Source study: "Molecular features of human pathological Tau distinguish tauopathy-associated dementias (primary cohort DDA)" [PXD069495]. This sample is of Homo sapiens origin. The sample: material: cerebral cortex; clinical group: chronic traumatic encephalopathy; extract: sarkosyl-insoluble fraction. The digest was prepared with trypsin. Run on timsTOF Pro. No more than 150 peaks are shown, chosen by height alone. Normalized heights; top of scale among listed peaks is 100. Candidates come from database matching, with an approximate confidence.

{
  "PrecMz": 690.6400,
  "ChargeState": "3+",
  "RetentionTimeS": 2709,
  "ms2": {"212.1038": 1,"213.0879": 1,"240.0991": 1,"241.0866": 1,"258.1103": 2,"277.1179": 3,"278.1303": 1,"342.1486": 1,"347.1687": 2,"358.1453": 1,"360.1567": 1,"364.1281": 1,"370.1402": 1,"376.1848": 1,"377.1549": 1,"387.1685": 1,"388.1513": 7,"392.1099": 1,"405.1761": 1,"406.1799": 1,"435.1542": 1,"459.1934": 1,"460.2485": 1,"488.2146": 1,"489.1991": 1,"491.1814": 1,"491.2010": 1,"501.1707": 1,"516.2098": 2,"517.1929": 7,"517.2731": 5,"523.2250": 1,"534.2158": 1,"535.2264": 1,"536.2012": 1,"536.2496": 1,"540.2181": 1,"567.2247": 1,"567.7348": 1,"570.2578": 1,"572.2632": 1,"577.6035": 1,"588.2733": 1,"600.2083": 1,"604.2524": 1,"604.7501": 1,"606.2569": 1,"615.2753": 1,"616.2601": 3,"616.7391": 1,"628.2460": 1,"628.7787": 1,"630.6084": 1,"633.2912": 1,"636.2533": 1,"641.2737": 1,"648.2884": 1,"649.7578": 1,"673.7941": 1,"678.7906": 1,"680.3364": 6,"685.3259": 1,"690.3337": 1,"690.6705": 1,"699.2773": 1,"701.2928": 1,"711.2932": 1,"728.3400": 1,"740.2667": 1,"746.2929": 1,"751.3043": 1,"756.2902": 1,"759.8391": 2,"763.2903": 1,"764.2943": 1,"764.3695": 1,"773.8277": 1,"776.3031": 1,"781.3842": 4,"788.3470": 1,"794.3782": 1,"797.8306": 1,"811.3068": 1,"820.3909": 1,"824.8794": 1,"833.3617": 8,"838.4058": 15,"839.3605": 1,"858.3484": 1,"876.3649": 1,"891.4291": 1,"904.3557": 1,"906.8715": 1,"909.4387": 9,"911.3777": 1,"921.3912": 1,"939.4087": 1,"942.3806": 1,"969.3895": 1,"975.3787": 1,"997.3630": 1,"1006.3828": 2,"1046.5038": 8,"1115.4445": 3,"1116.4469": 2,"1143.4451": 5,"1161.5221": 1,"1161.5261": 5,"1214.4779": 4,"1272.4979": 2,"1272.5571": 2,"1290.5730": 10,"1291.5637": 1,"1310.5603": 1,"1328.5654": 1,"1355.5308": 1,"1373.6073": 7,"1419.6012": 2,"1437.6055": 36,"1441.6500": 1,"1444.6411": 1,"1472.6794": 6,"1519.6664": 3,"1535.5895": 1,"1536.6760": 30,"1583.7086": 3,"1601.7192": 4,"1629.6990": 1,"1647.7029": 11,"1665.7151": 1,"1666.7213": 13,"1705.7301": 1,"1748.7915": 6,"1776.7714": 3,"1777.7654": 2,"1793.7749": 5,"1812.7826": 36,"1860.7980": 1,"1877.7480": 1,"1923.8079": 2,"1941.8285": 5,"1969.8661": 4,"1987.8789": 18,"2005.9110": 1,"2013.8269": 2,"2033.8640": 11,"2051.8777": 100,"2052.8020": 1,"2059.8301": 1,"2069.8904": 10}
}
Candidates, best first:
  QEFEVM(+15.99)EDHAGTYGLGDR - secure, 99%
Elemental formula: C87H128N24O33S; Precursor mass error: +8.9 ppm; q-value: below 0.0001; Protein's organism: Homo sapiens; Neutral mass: 2068.898 Da; Order taken from the database: G16-R18
Identified fragments: 240.0991 is b2-H2O, 258.1103 is b2, 277.1179 is int. EF, 347.1687 is y3, 376.1848 is int. FEV, 387.1685 is b3-H2O, 388.1513 is b3-NH3, 392.1099 is int. M(+15.99)ED, 405.1761 is b3, 460.2485 is y4, 491.1814 is int. VM(+15.99)ED, 516.2098 is b4-H2O, 517.1929 is b4-NH3, 517.2731 is y5, 523.2250 is int. FEVM(+15.99), 534.2158 is b4, 572.2632 is y11-H2O 2+, 615.2753 is b5-H2O, 616.2601 is b5-NH3, 633.2912 is b5, 636.2533 is b11-H2O 2+, 680.3364 is y6, 759.8391 is y14-H2O 2+, 763.2903 is b6-NH3, 764.2943 is b6-NH3 iso1, 781.3842 is y7, 820.3909 is y8-H2O, 833.3617 is y15 2+, 838.4058 is y8, 891.4291 is y9-H2O, 909.4387 is y9, 1006.3828 is b8-H2O, 1046.5038 is y10, 1143.4451 is b9-H2O, 1161.5261 is y11, 1214.4779 is b10-H2O, 1272.5571 is y12-H2O, 1290.5730 is y12, 1373.6073 is y13-CH4SO, 1419.6012 is y13-H2O, 1437.6055 is y13, 1472.6794 is y14-CH4SO, 1536.6760 is y14, 1601.7192 is y15-CH4SO, 1647.7029 is y15-H2O, 1665.7151 is y15, 1705.7301 is b15-H2O, 1748.7915 is y16-CH4SO, 1812.7826 is y16, 1923.8079 is y17-H2O, 1941.8285 is y17, 2069.8904 is prec